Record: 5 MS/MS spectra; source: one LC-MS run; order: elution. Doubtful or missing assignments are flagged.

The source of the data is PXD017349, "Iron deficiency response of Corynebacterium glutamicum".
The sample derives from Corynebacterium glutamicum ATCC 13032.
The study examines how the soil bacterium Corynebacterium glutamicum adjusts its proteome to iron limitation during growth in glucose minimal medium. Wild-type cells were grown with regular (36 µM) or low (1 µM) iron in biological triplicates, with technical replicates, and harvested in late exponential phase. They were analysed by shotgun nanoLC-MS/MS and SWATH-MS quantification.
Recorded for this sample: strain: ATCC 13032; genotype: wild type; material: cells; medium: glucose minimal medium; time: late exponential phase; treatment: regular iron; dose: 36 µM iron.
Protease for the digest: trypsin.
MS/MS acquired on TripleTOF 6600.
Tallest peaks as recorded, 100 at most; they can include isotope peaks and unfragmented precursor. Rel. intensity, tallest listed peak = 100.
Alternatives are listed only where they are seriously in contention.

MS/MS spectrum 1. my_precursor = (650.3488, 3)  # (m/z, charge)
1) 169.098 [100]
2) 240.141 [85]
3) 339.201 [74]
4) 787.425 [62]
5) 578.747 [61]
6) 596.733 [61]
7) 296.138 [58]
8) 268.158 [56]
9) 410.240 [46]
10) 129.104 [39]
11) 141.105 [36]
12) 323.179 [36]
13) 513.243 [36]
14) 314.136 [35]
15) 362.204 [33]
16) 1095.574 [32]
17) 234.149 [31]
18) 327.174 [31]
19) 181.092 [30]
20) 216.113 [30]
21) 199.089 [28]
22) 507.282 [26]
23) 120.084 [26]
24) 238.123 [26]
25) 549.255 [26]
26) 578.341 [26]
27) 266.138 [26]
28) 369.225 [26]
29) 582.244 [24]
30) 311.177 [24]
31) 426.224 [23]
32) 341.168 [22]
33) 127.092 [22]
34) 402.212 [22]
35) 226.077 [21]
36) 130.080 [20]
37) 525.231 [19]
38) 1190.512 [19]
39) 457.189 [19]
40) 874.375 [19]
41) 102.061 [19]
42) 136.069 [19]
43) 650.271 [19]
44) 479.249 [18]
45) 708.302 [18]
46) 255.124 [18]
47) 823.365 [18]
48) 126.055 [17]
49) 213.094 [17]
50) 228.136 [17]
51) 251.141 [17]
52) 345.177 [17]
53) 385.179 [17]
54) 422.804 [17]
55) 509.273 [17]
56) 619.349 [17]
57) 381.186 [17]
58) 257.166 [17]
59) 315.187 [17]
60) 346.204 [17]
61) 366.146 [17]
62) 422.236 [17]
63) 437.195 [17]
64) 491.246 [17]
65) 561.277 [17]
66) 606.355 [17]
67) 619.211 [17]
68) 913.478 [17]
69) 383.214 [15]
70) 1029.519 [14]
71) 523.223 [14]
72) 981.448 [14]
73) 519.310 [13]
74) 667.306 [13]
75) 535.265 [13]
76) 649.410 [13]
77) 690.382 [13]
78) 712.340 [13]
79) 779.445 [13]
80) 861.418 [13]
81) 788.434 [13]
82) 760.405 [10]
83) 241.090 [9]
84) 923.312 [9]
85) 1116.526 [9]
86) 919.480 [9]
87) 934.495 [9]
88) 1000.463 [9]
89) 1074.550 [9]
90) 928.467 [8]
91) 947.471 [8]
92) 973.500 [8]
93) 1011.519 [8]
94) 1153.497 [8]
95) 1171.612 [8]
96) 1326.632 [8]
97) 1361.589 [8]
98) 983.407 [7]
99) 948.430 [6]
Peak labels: 234.149 y2 +SK, 362.204 y3 +Q, 619.349 y6 +ASV, 690.382 y7 +A, 787.425 y8 +P, 973.500 y10 +DA, 1074.550 y11 +T, 1171.612 y12 +P, 169.098 b2 +AP, 339.201 b4 +AV, 410.240 b5 +A, 578.341 b7 +PA, 129.104 y1-H2O, 345.177 y3-NH3, 266.138 y5-NH3 2+, 141.105 a2, 314.136 internal-PTD, 788.434 y8 13C
Proposed peptides: {"APAVAPAVTPTDAPAASVQSK": "very strong, 99%"}
Calculated monoisotopic mass: 1948.0266 Da | Source protein: Ascorbate-specific PTS system EIIA component (Cgl3037, Q8NLB1) | Taxon: Corynebacterium glutamicum

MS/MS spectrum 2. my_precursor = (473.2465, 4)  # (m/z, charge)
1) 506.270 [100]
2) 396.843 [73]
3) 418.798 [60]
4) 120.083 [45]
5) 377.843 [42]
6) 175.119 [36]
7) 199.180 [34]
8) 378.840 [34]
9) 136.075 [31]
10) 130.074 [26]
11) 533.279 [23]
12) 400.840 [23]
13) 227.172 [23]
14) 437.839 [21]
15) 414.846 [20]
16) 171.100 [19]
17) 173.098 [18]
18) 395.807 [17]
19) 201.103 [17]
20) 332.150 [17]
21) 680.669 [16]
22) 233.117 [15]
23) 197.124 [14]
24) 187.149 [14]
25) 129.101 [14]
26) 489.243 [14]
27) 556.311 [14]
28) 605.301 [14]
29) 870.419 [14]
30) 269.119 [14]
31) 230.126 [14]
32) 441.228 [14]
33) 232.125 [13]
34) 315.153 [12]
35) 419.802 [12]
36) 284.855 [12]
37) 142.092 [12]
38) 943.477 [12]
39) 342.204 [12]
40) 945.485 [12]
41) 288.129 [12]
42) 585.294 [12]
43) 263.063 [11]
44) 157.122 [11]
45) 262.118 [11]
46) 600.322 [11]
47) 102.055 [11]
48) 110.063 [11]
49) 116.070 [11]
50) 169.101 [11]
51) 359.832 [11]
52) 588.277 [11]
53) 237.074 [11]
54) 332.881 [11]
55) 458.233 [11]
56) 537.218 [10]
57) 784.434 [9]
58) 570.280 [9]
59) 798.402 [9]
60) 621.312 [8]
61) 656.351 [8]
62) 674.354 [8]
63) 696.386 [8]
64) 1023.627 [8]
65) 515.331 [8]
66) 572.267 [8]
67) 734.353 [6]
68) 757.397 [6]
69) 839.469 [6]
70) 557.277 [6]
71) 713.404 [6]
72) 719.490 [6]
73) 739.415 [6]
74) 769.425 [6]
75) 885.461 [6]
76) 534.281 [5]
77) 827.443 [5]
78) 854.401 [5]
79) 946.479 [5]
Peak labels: 175.119 y1 +R, 458.233 y4 +GPE, 605.301 y5 +F, 734.353 y6 +E, 600.322 b5, 713.404 b6 +L, 784.434 b7 +A, 588.277 y5-NH3, 102.055 E immonium, 120.083 F immonium
Proposed peptides: {"RGKEELAIATSEFGPER": "strong, 90%"}
Calculated monoisotopic mass: 1888.9643 Da | Source protein: Chromosome segregation ATPases (Cgl2275, Q8NNC9) | Taxon: Corynebacterium glutamicum

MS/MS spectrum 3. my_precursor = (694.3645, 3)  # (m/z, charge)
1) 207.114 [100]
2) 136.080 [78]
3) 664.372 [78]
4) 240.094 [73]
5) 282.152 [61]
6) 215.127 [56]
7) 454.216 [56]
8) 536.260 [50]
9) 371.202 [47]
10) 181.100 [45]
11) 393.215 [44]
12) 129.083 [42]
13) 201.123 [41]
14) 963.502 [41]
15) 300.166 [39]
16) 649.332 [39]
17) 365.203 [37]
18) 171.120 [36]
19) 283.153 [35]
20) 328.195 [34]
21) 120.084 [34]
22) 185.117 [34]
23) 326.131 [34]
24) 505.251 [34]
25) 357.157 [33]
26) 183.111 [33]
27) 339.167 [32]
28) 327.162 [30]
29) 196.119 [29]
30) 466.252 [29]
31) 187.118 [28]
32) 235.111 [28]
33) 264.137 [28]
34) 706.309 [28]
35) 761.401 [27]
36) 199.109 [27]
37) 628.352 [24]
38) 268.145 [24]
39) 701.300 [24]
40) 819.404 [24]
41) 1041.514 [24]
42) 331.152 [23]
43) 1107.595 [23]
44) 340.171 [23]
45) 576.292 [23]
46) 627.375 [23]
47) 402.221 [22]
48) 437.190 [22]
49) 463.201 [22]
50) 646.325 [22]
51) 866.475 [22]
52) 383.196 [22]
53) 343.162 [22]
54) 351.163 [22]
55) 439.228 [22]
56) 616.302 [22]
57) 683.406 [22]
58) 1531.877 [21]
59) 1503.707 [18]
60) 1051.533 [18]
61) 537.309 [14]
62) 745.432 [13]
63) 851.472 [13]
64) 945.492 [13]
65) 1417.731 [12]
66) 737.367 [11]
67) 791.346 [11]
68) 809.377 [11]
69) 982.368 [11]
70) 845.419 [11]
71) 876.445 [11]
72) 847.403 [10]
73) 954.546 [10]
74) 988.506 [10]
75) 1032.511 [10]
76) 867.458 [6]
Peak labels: 183.111 y3 2+ +AFK, 664.372 y6 +PTT, 866.475 y8 +TT, 963.502 y9 +P, 235.111 b2 +AY, 706.309 b6, 819.404 b7 +I, 1417.731 b13, 945.492 y9-H2O, 207.114 a2, 120.084 F immonium, 136.080 Y immonium
Proposed peptides: {"AYEQVDILVSPTTPTTAFK": "strong, 90%"}
Calculated monoisotopic mass: 2080.0728 Da | Source protein: Glutamyl-tRNA(Gln) amidotransferase subunit A (gatA, Q8NR17) | Taxon: Corynebacterium glutamicum

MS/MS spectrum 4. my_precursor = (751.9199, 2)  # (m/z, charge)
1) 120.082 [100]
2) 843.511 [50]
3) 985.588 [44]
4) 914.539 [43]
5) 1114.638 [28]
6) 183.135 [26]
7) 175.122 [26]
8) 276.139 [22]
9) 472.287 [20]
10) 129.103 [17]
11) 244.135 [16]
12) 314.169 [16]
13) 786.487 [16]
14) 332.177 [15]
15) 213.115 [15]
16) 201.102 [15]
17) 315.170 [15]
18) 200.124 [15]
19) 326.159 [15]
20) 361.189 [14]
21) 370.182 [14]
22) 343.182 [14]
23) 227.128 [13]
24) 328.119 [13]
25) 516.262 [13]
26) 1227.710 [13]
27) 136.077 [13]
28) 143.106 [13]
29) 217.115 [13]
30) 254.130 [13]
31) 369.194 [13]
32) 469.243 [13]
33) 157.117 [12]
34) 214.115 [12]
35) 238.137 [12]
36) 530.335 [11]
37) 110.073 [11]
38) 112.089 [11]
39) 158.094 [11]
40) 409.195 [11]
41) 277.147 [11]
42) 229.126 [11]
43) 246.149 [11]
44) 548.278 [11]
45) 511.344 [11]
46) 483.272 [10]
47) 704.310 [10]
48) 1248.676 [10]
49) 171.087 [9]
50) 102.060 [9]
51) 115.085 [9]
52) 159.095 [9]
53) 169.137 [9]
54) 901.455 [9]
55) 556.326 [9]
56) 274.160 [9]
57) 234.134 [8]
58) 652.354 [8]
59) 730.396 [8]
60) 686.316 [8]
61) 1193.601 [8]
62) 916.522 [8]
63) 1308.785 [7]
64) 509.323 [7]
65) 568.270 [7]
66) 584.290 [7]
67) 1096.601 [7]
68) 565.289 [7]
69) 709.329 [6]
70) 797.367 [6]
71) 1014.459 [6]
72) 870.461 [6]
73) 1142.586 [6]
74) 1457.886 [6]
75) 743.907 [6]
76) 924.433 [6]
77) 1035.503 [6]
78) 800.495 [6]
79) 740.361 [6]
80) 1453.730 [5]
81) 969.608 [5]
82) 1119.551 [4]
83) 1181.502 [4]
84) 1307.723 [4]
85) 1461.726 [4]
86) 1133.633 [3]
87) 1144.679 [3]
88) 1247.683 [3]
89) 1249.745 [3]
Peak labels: 175.122 y1 +R, 786.487 y8, 843.511 y9 +G, 914.539 y10 +A, 985.588 y11 +A, 1114.638 y12 +E, 1227.710 y13 +L, 276.139 b3 +AGF, 158.094 y1-NH3, 229.126 y2-NH3, 1096.601 y12-H2O, 315.170 internal-GGTV, 112.089 R-NH3 immonium, 120.082 F immonium
Proposed peptides: {"AGFLEAAGGGTVLLAR": "strong, 90%"}
Calculated monoisotopic mass: 1501.8253 Da | Source protein: 3-oxoacyl-(Acyl-carrier-protein) synthase (Cgl0836, Q8NS46) | Taxon: Corynebacterium glutamicum

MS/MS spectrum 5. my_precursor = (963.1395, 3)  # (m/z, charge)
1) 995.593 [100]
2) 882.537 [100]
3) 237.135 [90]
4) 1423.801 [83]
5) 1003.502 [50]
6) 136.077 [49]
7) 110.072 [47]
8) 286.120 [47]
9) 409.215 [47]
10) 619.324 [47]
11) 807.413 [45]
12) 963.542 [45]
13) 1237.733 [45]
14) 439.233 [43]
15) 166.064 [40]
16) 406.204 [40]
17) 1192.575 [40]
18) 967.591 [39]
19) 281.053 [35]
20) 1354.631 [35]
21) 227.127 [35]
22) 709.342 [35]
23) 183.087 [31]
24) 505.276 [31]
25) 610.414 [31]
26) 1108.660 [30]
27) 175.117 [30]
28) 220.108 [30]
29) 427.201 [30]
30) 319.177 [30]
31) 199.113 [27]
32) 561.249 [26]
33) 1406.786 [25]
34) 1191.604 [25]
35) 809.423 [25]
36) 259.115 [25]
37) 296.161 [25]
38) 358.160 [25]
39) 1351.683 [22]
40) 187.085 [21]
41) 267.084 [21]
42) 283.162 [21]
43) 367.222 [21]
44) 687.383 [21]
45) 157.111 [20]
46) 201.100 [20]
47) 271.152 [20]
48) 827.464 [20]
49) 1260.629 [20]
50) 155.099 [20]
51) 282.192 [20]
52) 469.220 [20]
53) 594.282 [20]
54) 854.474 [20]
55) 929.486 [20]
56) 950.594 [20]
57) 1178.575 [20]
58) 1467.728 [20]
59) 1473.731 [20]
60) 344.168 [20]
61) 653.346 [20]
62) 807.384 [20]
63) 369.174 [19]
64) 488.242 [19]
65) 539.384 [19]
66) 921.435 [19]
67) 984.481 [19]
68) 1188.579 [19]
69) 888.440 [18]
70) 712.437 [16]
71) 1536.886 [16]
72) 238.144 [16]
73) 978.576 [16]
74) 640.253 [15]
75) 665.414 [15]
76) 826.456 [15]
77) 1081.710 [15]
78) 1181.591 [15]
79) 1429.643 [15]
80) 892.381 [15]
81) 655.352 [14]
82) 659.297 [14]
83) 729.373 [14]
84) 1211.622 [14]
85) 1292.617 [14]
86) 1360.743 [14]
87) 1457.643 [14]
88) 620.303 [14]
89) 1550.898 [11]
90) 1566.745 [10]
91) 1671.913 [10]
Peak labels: 175.117 y1 +R, 594.282 y11 2+, 1473.731 y14 +NAT, 984.481 y18 2+, 237.135 b2 +VH, 807.413 b7, 110.072 H immonium
Proposed peptides: {"VHWDAVVIDEIHNATNAGTQNNELAR": "weak, 60%"}